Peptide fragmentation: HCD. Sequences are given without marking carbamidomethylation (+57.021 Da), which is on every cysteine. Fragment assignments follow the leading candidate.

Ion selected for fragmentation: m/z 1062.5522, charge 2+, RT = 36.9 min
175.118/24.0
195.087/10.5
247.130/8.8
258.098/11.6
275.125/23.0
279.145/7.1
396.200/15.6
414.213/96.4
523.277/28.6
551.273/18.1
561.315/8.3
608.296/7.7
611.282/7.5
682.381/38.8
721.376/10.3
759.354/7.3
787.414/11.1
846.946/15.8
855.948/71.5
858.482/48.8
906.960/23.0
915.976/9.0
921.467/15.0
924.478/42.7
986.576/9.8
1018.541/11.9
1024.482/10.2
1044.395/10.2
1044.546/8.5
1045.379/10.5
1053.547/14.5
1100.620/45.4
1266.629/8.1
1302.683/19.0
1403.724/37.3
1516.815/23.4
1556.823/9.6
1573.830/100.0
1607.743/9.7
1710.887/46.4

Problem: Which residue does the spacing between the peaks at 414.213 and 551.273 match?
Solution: A difference of 137.060 is observed; it matches histidine (H), residue mass 137.059.

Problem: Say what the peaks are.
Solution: 1573.830 is y14; 414.213 is b3; 855.948 is y15²⁺; 858.482 is y7; 1710.887 is y15; 1100.620 is y9; 924.478 is y16²⁺; 1403.724 is y12; 523.277 is a4; 175.118 is y1; 1516.815 is y13; 275.125 is int HH; 1302.683 is y11; 551.273 is b4; 846.946 is y15-H2O²⁺; 396.200 is b3-H2O; 1053.547 is p-H2O²⁺; 787.414 is y14²⁺; 195.087 is int HG; 721.376 is b6; 1024.482 is b9; 986.576 is y8; 247.130 is int HH-CO; 561.315 is y4; 1266.629 is b11; 608.296 is b5

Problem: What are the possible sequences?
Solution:
- YLHHGLTSDNKPSLSWLR, 99%

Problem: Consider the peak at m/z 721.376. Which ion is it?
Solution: Ion: b6. m/z: 721.376. Corresponds to the first 6 residues (YLHHGL), charge 1+.